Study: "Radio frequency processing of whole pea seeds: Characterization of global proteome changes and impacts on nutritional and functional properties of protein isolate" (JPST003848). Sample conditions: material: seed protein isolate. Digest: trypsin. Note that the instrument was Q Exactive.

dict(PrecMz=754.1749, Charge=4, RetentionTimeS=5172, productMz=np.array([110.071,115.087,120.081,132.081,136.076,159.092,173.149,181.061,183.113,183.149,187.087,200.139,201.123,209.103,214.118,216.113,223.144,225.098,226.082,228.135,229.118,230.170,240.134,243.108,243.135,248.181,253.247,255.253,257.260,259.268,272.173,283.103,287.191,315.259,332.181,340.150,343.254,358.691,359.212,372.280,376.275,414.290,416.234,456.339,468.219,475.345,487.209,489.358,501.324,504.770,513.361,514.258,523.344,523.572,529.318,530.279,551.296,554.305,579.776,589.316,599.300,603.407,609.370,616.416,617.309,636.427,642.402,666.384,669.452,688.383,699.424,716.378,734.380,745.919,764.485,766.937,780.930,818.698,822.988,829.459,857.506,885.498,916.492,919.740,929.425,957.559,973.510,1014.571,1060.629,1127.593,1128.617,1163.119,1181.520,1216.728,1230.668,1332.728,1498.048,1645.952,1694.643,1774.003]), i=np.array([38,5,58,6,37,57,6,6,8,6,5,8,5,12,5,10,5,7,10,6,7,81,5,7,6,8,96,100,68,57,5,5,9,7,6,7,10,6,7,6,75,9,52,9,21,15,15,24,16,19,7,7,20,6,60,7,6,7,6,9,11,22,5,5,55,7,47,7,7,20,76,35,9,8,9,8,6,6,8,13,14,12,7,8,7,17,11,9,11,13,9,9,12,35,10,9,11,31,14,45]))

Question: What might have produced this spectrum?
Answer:
- (+229.16)-GEIIGWQNIELISDRPLETMLK(+229.16), probability 99%

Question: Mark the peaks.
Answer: 230.170 = whole tag; 699.424 = b_5+; 376.275 = y_1+; 529.318 = b_3+; 159.092 = imm. W; 416.234 = b_2+; 642.402 = b_4+; 1774.003 = y_13+; 1216.728 = y_8+; 489.358 = y_2+; 501.324 = a_3+; 857.506 = a_6+; 1127.593 = b_8+; 885.498 = b_6+; 1060.629 = y_7+; 287.191 = b_1+; 822.988 = y_12++; 666.384 = y_9++

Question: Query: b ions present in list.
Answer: b1, b2, b3, b4, b5, b6 and b8.

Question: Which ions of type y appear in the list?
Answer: y1, y2, y7, y8, y9, y12 and y13.

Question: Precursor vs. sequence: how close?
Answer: Error in ppm: -0.6 (calculated m/z 754.1754).